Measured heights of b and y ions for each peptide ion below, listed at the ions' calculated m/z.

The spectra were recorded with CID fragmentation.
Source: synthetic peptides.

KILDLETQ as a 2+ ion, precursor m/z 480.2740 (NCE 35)
(147.076) 243 <y(1)>
(242.186) 108 <b(2)>
(248.124) 811 <y(2)>
(355.270) 541 <b(3)>
(356.716) 81 <b(6)++>
(377.167) 541 <y(3)>
(407.239) 162 <b(7)++>
(470.297) 541 <b(4)>
(490.251) 189 <y(4)>
(583.381) 1000 <b(5)>
(605.278) 459 <y(5)>
(712.424) 1000 <b(6)>
(718.362) 270 <y(6)>
(813.472) 784 <b(7)>

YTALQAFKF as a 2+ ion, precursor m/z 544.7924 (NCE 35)
(166.086) 244 <y(1)>
(265.118) 326 <b(2)>
(294.181) 430 <y(2)>
(336.155) 105 <b(3)>
(412.737) 47 <y(7)++>
(441.250) 233 <y(3)>
(449.239) 198 <b(4)>
(462.253) 349 <b(8)++>
(463.261) 105 <y(8)++>
(512.287) 349 <y(4)>
(577.298) 267 <b(5)>
(640.345) 326 <y(5)>
(648.335) 198 <b(6)>
(753.429) 256 <y(6)>
(795.404) 802 <b(7)>
(824.466) 1000 <y(7)>
(923.499) 698 <b(8)>
(925.514) 105 <y(8)>

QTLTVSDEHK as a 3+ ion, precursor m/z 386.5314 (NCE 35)
(207.111) 59 <y(3)++>
(284.172) 59 <y(2)>
(308.140) 1000 <y(5)++>
(357.674) 412 <y(6)++>
(408.198) 824 <y(7)++>
(464.740) 353 <y(8)++>
(506.241) 177 <b(9)++>
(515.264) 118 <y(9)++>
(528.241) 177 <y(4)>
(615.273) 471 <y(5)>

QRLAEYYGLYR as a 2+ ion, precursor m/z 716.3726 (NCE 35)
(285.167) 132 <b(2)>
(336.179) 57 <y(5)++>
(338.182) 94 <y(2)>
(381.201) 57 <b(6)++>
(398.251) 38 <b(3)>
(417.711) 19 <y(6)++>
(451.266) 38 <y(3)>
(469.288) 113 <b(4)>
(482.232) 57 <y(7)++>
(491.243) 76 <b(8)++>
(508.288) 208 <y(4)>
(547.785) 38 <b(9)++>
(598.331) 528 <b(5)>
(652.343) 245 <y(10)++>
(671.351) 377 <y(5)>
(761.394) 76 <b(6)>
(834.414) 1000 <y(6)>
(924.457) 113 <b(7)>
(963.457) 170 <y(7)>
(981.479) 189 <b(8)>
(1034.494) 377 <y(8)>
(1094.563) 302 <b(9)>
(1147.578) 736 <y(9)>
(1257.626) 283 <b(10)>

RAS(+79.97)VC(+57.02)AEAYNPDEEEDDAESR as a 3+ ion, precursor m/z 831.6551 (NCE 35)
(262.151) 50 <y(2)>
(391.194) 50 <y(3)>
(462.231) 50 <y(4)>
(463.184) 50 <b(8)++>
(494.212) 10 <b(4)>
(544.715) 50 <b(9)++>
(577.258) 60 <y(5)>
(601.737) 40 <b(10)++>
(646.250) 1000 <y(11)++>
(650.263) 30 <b(11)++>
(654.243) 50 <b(5)>
(692.285) 130 <y(6)>
(703.271) 220 <y(12)++>
(725.280) 60 <b(6)>
(772.298) 70 <b(13)++>
(784.803) 150 <y(13)++>
(820.321) 110 <y(14)++>
(821.327) 140 <y(7)>
(854.323) 170 <b(7)>
(884.843) 30 <y(15)++>
(901.340) 70 <b(15)++>
(925.360) 300 <b(8)>
(950.370) 140 <y(8)>
(958.854) 10 <b(16)++>
(1000.377) 30 <y(17)++>
(1016.367) 40 <b(17)++>
(1051.886) 60 <b(18)++>
(1079.412) 70 <y(9)>
(1088.423) 220 <b(9)>
(1116.407) 90 <b(19)++>
(1194.439) 30 <y(10)>
(1202.466) 340 <b(10)>
(1291.492) 290 <y(11)>
(1405.535) 80 <y(12)>

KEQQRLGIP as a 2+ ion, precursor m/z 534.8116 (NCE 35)
(258.145) 20 <b(2)>
(392.227) 20 <b(6)++>
(406.243) 10 <y(7)++>
(420.738) 40 <b(7)++>
(470.764) 30 <y(8)++>
(477.280) 1000 <b(8)++>
(514.262) 40 <b(4)>
(670.363) 20 <b(5)>
(683.420) 40 <y(6)>
(783.447) 10 <b(6)>
(811.478) 50 <y(7)>
(840.469) 10 <b(7)>
(940.521) 80 <y(8)>
(953.553) 50 <b(8)>

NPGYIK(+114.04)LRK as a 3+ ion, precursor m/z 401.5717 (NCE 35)
(212.103) 40 <b(2)>
(329.722) 20 <y(4)++>
(416.298) 10 <y(3)>
(467.795) 130 <y(6)++>
(496.306) 350 <y(7)++>
(528.801) 30 <b(8)++>
(545.272) 1000 <b(5)>

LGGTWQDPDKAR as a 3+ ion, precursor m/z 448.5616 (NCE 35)
(171.113) 100 <b(2)>
(175.119) 10 <y(1)>
(228.134) 20 <b(3)>
(293.669) 100 <y(5)++>
(329.182) 30 <b(4)>
(351.182) 30 <y(6)++>
(374.251) 20 <y(3)>
(415.212) 50 <y(7)++>
(508.251) 220 <y(8)++>
(549.764) 10 <b(10)++>
(558.775) 160 <y(9)++>
(586.331) 170 <y(5)>
(587.286) 760 <y(10)++>
(615.797) 1000 <y(11)++>
(758.347) 20 <b(7)>

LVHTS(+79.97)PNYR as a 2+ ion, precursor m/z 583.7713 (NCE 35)
(175.119) 20 <y(1)>
(213.160) 20 <b(2)>
(338.182) 40 <y(2)>
(350.219) 160 <b(3)>
(451.266) 80 <b(4)>
(452.225) 30 <y(3)>
(477.695) 1000 <y(7)++>
(496.716) 190 <b(8)++>
(527.229) 90 <y(8)++>
(549.278) 340 <y(4)>
(618.265) 80 <b(5)>
(716.276) 70 <y(5)>
(817.324) 130 <y(6)>
(829.360) 30 <b(7)>
(954.383) 60 <y(7)>
(992.424) 30 <b(8)>

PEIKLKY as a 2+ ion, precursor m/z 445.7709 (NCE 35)
(182.081) 190 <y(1)>
(227.103) 330 <b(2)>
(310.176) 60 <y(2)>
(332.723) 20 <y(5)++>
(340.187) 80 <b(3)>
(355.234) 1000 <b(6)++>
(397.245) 20 <y(6)++>
(423.260) 150 <y(3)>
(468.282) 70 <b(4)>
(551.355) 100 <y(4)>
(581.366) 100 <b(5)>
(664.439) 490 <y(5)>
(709.461) 180 <b(6)>
(793.482) 110 <y(6)>

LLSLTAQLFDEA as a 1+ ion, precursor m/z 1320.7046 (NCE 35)
(528.339) 30 <b(5)>
(594.277) 20 <y(5)>
(599.376) 20 <b(6)>
(722.336) 180 <y(6)>
(727.435) 150 <b(7)>
(793.373) 70 <y(7)>
(840.519) 260 <b(8)>
(894.420) 70 <y(8)>
(987.587) 370 <b(9)>
(1007.504) 50 <y(9)>
(1094.536) 130 <y(10)>
(1102.614) 490 <b(10)>
(1231.657) 1000 <b(11)>

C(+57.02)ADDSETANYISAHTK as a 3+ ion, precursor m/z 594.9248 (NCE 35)
(228.632) 20 <y(4)++>
(232.075) 90 <b(2)>
(248.160) 40 <y(2)>
(272.148) 30 <y(5)++>
(328.690) 30 <y(6)++>
(347.102) 50 <b(3)>
(385.219) 50 <y(3)>
(410.222) 80 <y(7)++>
(456.257) 80 <y(4)>
(462.129) 100 <b(4)>
(467.243) 100 <y(8)++>
(502.762) 120 <y(9)++>
(543.289) 320 <y(5)>
(549.161) 70 <b(5)>
(553.285) 140 <y(10)++>
(617.807) 70 <y(11)++>
(656.373) 330 <y(6)>
(661.323) 230 <y(12)++>
(678.204) 60 <b(6)>
(718.836) 160 <y(13)++>
(768.307) 140 <b(14)++>
(776.350) 1000 <y(14)++>
(779.251) 70 <b(7)>
(811.868) 100 <y(15)++>
(819.436) 170 <y(7)>
(850.288) 90 <b(8)>
(933.479) 130 <y(8)>
(964.331) 110 <b(9)>
(1004.516) 20 <y(9)>
(1105.564) 20 <y(10)>
(1127.395) 50 <b(10)>

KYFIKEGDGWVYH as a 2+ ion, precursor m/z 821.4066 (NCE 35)
(292.166) 50 <b(2)>
(319.140) 350 <y(2)>
(405.231) 30 <b(6)++>
(418.208) 120 <y(3)>
(439.234) 70 <b(3)>
(545.751) 50 <y(9)++>
(552.318) 330 <b(4)>
(602.293) 50 <y(10)++>
(604.288) 50 <y(4)>
(612.806) 20 <b(10)++>
(661.309) 770 <y(5)>
(662.340) 240 <b(11)++>
(675.828) 200 <y(11)++>
(680.413) 340 <b(5)>
(743.872) 130 <b(12)++>
(757.359) 1000 <y(12)++>
(776.336) 70 <y(6)>
(809.456) 120 <b(6)>
(833.358) 290 <y(7)>
(866.477) 50 <b(7)>
(962.400) 460 <y(8)>
(981.504) 750 <b(8)>
(1038.526) 40 <b(9)>
(1090.495) 610 <y(9)>
(1203.579) 290 <y(10)>
(1224.605) 210 <b(10)>
(1323.673) 690 <b(11)>
(1350.648) 240 <y(11)>
(1486.737) 870 <b(12)>
(1513.711) 60 <y(12)>

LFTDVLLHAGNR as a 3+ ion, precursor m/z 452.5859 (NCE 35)
(261.160) 130 <b(2)>
(277.643) 20 <y(5)++>
(334.185) 10 <y(6)++>
(346.183) 20 <y(3)>
(362.207) 10 <b(3)>
(390.727) 20 <y(7)++>
(417.220) 30 <y(4)>
(440.262) 50 <y(8)++>
(497.775) 80 <y(9)++>
(548.299) 1000 <y(10)++>
(554.279) 20 <y(5)>
(621.833) 100 <y(11)++>